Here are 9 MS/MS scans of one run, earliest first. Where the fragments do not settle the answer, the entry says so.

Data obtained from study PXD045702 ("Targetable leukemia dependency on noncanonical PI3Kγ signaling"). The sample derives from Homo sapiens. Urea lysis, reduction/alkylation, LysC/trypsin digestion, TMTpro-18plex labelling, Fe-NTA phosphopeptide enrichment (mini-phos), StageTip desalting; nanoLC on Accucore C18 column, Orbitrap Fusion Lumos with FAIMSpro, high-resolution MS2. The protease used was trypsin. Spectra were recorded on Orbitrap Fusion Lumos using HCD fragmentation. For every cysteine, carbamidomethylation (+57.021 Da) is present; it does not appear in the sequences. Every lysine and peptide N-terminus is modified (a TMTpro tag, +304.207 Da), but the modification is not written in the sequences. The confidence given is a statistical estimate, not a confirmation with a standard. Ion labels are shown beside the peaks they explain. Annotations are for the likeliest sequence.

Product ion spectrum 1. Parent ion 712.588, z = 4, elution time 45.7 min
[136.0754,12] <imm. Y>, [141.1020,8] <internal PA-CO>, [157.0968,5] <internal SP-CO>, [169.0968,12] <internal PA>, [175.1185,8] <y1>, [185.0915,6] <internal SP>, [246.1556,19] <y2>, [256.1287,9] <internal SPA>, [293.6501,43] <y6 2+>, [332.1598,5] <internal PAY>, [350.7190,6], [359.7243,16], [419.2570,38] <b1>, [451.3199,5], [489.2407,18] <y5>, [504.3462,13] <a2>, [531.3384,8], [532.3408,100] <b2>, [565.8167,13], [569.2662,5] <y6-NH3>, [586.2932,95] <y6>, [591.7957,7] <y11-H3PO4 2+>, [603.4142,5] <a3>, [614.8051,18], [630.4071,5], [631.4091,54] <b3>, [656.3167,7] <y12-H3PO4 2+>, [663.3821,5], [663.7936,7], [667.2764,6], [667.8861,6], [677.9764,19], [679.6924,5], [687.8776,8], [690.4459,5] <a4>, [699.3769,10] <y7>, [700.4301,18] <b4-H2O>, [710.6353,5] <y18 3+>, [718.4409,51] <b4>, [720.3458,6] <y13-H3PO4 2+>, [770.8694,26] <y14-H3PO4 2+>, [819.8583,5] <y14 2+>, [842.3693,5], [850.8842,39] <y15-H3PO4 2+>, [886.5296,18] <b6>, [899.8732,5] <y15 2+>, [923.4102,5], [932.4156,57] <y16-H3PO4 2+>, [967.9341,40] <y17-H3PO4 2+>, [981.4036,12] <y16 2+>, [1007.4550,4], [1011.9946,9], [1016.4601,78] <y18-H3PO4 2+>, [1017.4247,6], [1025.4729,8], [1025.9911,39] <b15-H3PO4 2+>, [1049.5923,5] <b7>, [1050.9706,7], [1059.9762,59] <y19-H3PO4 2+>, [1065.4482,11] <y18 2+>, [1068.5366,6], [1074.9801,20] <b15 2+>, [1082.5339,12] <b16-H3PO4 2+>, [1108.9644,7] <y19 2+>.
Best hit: NLVSPAYCTQES[Phospho]REEIPGGEAR 0.99

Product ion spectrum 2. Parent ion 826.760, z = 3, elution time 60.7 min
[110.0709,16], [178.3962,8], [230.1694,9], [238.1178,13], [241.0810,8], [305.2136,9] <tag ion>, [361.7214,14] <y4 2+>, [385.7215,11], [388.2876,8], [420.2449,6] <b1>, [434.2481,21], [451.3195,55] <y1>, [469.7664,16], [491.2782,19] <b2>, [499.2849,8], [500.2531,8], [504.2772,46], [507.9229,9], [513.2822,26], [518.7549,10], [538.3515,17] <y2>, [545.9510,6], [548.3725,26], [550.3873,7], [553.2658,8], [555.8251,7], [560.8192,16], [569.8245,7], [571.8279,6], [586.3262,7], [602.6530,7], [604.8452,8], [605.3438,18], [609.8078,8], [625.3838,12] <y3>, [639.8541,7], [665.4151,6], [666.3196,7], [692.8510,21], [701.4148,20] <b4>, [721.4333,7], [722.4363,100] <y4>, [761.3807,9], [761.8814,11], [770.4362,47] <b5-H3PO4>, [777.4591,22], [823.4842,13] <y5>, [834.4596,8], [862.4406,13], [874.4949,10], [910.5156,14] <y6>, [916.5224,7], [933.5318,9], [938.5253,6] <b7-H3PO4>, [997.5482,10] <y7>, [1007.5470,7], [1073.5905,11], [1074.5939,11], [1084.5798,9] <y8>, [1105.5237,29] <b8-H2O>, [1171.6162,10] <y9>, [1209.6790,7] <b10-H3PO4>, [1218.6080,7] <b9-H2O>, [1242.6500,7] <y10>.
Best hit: DAPIS[Phospho]PASIASSSSTPSSK 0.99

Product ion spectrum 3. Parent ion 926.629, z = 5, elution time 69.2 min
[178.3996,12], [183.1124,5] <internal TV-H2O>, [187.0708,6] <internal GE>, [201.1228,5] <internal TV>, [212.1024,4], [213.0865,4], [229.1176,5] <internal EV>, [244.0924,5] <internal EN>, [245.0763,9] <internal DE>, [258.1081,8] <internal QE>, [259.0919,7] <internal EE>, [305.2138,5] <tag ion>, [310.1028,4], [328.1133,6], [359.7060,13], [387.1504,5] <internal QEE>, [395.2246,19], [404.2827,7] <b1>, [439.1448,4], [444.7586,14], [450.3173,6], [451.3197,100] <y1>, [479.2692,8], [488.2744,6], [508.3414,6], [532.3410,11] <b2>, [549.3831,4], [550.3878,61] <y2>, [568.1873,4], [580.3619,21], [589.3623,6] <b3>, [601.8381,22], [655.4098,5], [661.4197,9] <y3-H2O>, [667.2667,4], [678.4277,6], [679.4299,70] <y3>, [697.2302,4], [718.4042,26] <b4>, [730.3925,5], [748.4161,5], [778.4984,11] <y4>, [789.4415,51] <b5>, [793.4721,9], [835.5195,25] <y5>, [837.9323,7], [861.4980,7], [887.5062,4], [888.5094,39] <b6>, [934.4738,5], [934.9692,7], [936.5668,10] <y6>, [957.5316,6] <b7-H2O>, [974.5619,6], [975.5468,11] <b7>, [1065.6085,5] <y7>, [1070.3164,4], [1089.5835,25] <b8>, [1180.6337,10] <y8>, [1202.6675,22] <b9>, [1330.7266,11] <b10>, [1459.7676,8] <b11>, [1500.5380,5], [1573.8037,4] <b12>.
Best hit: VQGEAVSNIQENTQT[Phospho]PTVQEES[Phospho]EEEEVDETGVEVK 0.55; alternatively VQGEAVSNIQENTQT[Phospho]PT[Phospho]VQEESEEEEVDETGVEVK 0.25; alternatively VQGEAVSNIQENTQTPT[Phospho]VQEES[Phospho]EEEEVDETGVEVK 0.10
The peaks do not settle the modification site.

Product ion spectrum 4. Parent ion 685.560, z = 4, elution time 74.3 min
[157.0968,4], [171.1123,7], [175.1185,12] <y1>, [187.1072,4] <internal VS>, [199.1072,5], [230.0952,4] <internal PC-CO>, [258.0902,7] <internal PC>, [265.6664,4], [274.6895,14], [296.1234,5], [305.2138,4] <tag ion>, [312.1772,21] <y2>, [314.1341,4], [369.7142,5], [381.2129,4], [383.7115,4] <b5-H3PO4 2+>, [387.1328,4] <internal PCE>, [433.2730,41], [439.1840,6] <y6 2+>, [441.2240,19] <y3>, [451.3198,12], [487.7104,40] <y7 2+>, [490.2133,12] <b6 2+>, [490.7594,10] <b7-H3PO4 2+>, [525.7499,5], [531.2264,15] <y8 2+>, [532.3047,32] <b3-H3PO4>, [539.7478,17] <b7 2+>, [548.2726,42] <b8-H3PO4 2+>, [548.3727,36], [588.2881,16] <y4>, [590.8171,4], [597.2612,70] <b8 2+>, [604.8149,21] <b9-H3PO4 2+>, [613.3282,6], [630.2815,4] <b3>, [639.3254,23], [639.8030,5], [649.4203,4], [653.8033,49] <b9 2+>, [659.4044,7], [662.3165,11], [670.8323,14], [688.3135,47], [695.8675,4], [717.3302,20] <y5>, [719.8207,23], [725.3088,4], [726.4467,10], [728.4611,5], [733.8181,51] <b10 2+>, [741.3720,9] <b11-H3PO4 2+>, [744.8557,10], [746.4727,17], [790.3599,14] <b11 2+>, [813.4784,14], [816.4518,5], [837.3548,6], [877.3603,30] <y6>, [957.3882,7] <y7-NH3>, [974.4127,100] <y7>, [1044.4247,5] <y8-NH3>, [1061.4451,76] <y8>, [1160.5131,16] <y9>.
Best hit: S[Phospho]ASPHDVDLCLVSPCEFEHR 0.50; alternatively SAS[Phospho]PHDVDLCLVSPCEFEHR 0.45
The peaks do not settle the modification site.

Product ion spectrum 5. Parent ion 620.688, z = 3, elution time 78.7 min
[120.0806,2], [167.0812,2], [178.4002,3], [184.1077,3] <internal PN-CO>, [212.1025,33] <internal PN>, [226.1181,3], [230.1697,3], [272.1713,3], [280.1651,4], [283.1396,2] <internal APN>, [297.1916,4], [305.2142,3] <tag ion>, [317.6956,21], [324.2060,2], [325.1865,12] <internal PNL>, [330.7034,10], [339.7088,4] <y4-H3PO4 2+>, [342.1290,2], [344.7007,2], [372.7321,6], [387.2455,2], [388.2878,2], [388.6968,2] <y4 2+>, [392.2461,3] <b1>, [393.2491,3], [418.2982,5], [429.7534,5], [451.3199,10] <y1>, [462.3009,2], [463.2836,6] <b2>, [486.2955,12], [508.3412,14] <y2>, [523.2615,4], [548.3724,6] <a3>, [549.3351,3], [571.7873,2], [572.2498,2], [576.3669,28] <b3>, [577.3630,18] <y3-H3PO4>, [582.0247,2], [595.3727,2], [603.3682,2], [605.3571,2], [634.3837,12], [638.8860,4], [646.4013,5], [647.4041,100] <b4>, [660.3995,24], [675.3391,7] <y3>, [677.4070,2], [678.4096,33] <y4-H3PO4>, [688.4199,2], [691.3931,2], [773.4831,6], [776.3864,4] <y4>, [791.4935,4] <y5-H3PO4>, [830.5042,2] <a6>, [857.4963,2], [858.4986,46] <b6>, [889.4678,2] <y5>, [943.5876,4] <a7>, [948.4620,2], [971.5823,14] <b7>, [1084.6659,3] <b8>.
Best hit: SALAPNLLTS[Phospho]GK 0.98

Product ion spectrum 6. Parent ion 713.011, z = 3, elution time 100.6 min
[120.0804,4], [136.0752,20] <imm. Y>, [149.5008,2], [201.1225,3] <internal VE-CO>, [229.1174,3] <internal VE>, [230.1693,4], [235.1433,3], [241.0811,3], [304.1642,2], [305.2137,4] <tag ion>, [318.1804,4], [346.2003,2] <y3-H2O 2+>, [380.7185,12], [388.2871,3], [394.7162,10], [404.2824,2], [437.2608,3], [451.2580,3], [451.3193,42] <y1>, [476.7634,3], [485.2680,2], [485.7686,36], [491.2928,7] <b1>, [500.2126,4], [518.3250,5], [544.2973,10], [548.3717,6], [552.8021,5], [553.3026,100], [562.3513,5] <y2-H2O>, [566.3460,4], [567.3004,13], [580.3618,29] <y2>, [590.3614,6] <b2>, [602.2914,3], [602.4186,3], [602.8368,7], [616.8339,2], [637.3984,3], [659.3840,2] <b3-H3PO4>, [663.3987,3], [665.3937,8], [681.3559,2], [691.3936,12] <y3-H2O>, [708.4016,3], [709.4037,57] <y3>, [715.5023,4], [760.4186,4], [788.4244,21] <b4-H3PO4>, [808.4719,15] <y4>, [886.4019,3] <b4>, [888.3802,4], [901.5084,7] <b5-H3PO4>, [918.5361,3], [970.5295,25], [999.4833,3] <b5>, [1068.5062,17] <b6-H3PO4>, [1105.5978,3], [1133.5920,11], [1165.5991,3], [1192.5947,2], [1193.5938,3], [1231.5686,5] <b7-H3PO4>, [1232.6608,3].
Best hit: WVS[Phospho]ELS[Phospho]YVEEK 0.95

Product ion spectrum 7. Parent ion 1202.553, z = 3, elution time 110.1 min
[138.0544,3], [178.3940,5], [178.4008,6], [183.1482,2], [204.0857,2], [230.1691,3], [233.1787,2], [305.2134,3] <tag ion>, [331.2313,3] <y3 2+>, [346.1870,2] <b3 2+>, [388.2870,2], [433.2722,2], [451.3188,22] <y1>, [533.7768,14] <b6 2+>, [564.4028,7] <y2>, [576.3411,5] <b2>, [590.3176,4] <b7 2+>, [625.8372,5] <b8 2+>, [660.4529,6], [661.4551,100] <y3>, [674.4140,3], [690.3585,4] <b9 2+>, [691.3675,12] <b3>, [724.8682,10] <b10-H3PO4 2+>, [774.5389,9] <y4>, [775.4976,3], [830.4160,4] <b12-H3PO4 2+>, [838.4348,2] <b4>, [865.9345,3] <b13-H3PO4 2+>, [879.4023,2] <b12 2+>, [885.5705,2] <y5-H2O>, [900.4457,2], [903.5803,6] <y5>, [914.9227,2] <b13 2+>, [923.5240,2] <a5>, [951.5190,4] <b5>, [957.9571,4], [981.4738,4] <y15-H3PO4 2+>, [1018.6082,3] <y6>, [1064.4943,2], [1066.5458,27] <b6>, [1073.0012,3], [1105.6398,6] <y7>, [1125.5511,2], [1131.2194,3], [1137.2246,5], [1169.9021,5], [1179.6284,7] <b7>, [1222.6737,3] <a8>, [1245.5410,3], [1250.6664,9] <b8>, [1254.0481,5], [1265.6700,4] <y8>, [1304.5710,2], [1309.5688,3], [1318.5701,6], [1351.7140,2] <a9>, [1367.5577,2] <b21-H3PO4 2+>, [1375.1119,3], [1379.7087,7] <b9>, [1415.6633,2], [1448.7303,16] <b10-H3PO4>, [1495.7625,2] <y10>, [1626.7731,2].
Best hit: RDDFLDLAES[Phospho]PNAS[Phospho]DTECSDEIPLK 0.85; alternatively RDDFLDLAES[Phospho]PNASDT[Phospho]ECSDEIPLK 0.05
The peaks do not settle the modification site.

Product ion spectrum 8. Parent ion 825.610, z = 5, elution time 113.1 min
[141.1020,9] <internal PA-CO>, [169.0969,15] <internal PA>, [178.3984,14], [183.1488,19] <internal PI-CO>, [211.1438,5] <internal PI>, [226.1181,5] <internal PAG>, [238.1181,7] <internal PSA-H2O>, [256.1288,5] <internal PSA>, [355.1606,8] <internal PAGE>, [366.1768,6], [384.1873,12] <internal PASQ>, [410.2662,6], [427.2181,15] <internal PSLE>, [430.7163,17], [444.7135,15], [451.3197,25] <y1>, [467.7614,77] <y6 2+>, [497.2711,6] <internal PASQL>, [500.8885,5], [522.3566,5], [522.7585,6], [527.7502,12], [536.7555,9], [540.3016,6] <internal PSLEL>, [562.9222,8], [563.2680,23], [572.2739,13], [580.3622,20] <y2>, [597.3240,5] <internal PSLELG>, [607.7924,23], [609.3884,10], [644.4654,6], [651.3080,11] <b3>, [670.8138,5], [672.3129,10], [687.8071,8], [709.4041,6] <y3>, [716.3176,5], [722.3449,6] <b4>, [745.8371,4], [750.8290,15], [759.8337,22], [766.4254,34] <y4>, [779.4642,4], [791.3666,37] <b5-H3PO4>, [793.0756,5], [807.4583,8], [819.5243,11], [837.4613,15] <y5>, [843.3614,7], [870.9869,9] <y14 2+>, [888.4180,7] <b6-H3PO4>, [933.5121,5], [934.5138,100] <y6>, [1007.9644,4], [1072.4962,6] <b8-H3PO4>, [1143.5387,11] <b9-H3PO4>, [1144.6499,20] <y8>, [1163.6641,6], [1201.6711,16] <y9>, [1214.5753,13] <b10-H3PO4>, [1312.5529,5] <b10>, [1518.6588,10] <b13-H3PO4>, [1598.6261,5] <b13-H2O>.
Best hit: CGEAS[Phospho]PPSAACGSPASQLVATPSLELGPIPAGEEK 0.99

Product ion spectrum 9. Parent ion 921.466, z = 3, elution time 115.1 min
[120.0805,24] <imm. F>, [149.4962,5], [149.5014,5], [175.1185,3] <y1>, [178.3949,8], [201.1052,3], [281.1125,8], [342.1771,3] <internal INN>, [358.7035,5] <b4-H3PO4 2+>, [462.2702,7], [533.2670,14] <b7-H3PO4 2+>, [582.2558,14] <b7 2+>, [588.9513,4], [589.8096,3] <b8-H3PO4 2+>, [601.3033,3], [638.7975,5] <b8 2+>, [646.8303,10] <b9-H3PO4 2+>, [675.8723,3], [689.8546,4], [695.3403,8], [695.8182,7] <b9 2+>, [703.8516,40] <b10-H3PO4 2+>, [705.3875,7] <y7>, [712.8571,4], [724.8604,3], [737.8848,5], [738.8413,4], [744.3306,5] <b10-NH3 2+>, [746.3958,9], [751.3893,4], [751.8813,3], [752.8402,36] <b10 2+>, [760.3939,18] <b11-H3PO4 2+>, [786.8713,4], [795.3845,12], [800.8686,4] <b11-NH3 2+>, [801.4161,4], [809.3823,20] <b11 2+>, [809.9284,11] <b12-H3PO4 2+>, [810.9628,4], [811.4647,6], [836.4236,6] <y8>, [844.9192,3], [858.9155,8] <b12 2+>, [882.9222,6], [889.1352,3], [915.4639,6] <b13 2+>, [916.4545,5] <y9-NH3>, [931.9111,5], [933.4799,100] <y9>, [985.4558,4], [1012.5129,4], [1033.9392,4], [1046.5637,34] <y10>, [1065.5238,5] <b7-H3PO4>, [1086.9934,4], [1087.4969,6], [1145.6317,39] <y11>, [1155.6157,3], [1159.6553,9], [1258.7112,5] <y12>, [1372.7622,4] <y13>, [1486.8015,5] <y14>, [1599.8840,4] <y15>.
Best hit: RGES[Phospho]SFDINNIVIPMSVAATTR 0.95; alternatively RGESS[Phospho]FDINNIVIPMSVAATTR 0.05
The peaks do not settle the modification site.